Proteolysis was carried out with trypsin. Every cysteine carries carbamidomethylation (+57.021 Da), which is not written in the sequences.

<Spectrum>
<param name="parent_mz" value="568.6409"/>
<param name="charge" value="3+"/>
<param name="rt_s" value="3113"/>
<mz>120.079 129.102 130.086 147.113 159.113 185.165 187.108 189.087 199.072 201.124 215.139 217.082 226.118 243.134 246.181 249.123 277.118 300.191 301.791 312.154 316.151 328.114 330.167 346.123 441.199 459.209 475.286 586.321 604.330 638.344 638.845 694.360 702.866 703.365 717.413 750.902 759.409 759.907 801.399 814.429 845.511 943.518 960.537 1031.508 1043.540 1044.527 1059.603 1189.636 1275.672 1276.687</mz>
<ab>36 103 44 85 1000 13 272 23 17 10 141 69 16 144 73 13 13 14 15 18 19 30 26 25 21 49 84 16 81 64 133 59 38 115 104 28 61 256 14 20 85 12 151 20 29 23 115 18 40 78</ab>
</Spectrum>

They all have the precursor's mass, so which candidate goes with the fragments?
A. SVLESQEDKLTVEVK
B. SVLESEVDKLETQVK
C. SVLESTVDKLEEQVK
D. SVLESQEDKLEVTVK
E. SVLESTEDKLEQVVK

B, namely SVLESEVDKLETQVK.

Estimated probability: 0.99
Fragment matches: 159.11 a2, 187.11 b2, 960.54 y8, 243.13 int(LE), 215.14 int(LE-CO), 1059.60 y9, 717.41 y6, 129.10 y1-H2O, 147.11 y1, 845.51 y7, 475.29 y4, 604.33 y5, 246.18 y2, 217.08 int(ES), 638.34 y11(2+), 759.41 y13(2+), 459.21 int(LESE), 130.09 y1-NH3, 1275.67 y11, 702.87 y12(2+), 328.11 int(ESE-H2O), 330.17 int(LES), 346.12 int(ESE), 189.09 int(ES-CO), 316.15 int(SEV), 312.15 int(LES-H2O), 199.07 int(ES-H2O), 586.32 y5-H2O, 300.19 b3, 943.52 y8-NH3